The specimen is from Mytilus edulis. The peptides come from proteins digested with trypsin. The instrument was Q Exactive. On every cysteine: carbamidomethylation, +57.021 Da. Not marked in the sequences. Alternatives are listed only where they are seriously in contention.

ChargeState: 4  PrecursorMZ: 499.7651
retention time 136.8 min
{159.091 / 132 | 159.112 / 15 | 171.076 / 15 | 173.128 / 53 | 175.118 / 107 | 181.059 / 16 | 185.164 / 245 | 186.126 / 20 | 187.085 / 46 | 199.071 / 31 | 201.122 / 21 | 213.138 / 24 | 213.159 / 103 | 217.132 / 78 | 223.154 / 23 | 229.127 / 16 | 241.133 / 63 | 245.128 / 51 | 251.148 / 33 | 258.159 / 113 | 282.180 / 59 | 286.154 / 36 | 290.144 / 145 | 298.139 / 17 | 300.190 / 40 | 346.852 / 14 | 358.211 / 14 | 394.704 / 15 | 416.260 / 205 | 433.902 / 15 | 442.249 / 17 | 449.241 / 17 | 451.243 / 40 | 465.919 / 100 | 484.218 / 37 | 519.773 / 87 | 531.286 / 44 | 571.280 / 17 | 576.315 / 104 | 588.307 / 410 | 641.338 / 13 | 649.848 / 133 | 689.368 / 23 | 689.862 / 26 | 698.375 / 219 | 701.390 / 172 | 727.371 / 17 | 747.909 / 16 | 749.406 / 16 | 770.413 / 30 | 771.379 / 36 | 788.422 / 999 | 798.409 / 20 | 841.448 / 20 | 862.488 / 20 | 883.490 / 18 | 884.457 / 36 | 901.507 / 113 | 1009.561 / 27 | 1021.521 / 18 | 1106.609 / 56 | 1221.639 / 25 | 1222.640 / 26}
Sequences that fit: {"ESVWVPFLHLLNRDDR": 0.99}
Elemental formula: C91H138N26O25
Share of listed intensity explained: 28%
Bonds covered: 9 of 15
Protein: V-type proton ATPase subunit H (MEDL_20398, A0A8S3RBV9)
Location: 113-128
Protein's organism: Mytilus edulis
Ions assigned: 698.375 -> y11²⁺ | 290.144 -> y2 | 649.848 -> y10²⁺ | 159.091 -> imm. W | 175.118 -> y1 | 576.315 -> y9²⁺ | 465.919 -> y11³⁺ | 519.773 -> y8²⁺ | 451.243 -> y7²⁺ | 484.218 -> b4-H2O | 884.457 -> y7-NH3 | 199.071 -> b2-H2O | 689.862 -> y11-NH3²⁺ | 689.368 -> y11-H2O²⁺ | 1021.521 -> y8-NH3 | 298.139 -> b3-H2O | 747.909 -> y12²⁺ | 394.704 -> y6²⁺ | 358.211 -> int. PFL | 346.852 -> y8³⁺ | 641.338 -> y10-NH3²⁺